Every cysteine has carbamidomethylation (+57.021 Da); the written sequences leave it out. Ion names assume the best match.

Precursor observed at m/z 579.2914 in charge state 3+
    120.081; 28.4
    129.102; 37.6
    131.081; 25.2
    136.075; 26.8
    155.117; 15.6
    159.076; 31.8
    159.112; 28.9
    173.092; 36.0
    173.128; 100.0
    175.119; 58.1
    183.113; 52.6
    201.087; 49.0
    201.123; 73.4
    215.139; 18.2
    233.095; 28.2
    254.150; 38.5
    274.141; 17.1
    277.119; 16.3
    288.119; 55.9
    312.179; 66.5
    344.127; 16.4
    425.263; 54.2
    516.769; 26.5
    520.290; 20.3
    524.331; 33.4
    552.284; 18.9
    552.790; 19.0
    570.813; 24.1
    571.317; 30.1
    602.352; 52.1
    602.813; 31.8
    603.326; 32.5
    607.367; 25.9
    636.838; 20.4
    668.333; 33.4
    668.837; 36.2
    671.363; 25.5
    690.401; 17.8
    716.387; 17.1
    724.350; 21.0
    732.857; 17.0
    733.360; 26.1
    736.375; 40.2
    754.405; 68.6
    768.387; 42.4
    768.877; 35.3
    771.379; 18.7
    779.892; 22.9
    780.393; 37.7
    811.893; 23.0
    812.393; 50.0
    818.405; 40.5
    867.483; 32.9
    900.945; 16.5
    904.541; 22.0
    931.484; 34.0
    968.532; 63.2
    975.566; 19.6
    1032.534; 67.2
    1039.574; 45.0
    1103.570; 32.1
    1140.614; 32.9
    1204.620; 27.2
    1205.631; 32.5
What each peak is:
- y1, 175.119
- y2, 312.179
- y3, 425.263
- y4, 524.331
- y5, 671.363
- y6, 818.405
- y7, 931.484
- y8, 1032.534
- y8(2+), 516.769
- y9, 1103.570
- y9(2+), 552.284
- y10, 1204.620
- y10(2+), 602.813
- y11(2+), 668.333
- y12(2+), 732.857
- y14(2+), 811.893
- b2, 201.123
- y5-64, 607.367
- y6-64, 754.405
- y7-64, 867.483
- y8-64, 968.532
- y9-64, 1039.574
- y9-64(2+), 520.290
- y10-64, 1140.614
- y10-64(2+), 570.813
- y12-17(2+), 724.350
- y14-64(2+), 779.892
- b2-18, 183.113
- b3-18, 254.150
- a2, 173.128
- int. SA-28, 131.081
- int. SA, 159.076
- int. TA, 173.092
- int. AE, 201.087
- int. TL, 215.139
- int. MT, 233.095
- int. TAT, 274.141
- int. SAE, 288.119
- y9(2+)+i, 552.790
- y10-64(2+)+i, 571.317
- y11(2+)+i, 668.837
- y12(2+)+i, 733.360
- y14-64(2+)+i, 780.393
- y10+i, 1205.631
Interpretation: LSAEMTATLM(+15.99)M(+15.99)VLHR (0.99)
PTMs: oxidation on M10 and oxidation on M11 | Formula: C72H126N20O23S3 | Mass error: +3.3 ppm | Matched intensity: 75% | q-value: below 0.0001 | Source protein: Rhoptry neck protein RON3 (RON3, S8EX30) | Species: Toxoplasma gondii | Residues whose order the peaks leave open: none

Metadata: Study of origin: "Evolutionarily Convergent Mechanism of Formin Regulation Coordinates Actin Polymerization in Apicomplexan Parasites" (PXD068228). Sampled organism(s): Toxoplasma gondii ME49. The peptides come from proteins digested with trypsin. The mass spectrometer used for acquisition was Orbitrap Eclipse.